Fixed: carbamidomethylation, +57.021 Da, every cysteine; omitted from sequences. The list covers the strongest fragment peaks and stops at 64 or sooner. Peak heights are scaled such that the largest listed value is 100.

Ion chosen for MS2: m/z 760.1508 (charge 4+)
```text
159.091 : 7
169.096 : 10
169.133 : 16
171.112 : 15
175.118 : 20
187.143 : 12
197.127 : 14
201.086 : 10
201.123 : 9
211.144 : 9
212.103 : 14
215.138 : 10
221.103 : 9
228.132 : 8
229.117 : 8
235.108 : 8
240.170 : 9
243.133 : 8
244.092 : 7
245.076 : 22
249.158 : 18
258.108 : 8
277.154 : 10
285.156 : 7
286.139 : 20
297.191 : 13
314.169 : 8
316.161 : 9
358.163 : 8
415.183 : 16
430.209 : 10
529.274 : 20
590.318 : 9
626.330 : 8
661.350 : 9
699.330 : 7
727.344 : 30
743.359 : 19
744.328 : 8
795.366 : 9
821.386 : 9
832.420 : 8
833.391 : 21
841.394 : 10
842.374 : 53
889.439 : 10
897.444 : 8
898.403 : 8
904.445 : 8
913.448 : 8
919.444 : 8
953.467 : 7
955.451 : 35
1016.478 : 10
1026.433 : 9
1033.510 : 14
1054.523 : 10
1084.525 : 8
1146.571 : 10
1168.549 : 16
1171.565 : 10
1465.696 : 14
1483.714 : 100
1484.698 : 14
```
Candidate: YIAELAGNSNIVLPVPAFNVIN(+0.98)GGSHAGNK (confidence 0.90)
Theoretical neutral mass: 3036.5669 Da; Precursor mass error: +2.4 ppm; Share of listed intensity explained: 60%; Cleavages seen: 13 of 29; Measured neutral mass: 3036.574 Da; Order taken from the database: Y1-I2, A3-L5, G7-N8, V12-V15, P16-F18, G23-K30
Peaks accounted for: y(8) = 727.34 | y(9) = 842.37 | y(10) = 955.45 | y(11) = 1054.52 | y(12) = 1168.55 | y(15) = 1483.71 | b(2) = 277.15 | b(5) = 590.32 | b(6) = 661.35 | b(8) = 832.42 | b(9) = 919.44 | b(10) = 1033.51 | b(11) = 1146.57 | y(15)-H2O = 1465.70 | b(10)-NH3 = 1016.48 | a(2) = 249.16 | int PA = 169.10 | int PV-CO = 169.13 | int PV = 197.13 | int AE = 201.09 | int IN(+0.98)-CO = 201.12 | int LP = 211.14 | int EL-CO = 215.14 | int NI = 228.13 | int IN(+0.98) = 229.12 | int EL = 243.13 | int IN(+0.98)G = 286.14 | int IAE = 314.17 | int PAF = 316.16 | int PAFN = 430.21 | int PAFNV = 529.27 | int PVPAFN = 626.33

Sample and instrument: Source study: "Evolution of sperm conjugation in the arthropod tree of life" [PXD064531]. The study traces how sperm conjugation evolved across arthropods and uses comparative proteomics of spermatostyles (sperm conjugate structures) from true bugs to test for molecular convergence with beetles. Spermatostyles pooled from several males were prepared in two replicate samples per species, each split into four gel slices. Conditions of this sample: organism: Cuerna striata; material: spermatostyles (pooled from several males); extract: SDS-PAGE gel slice, in-gel tryptic digest; fraction: gel slice 4. The proteins were cleaved with trypsin. Note that the instrument was Orbitrap Fusion Lumos.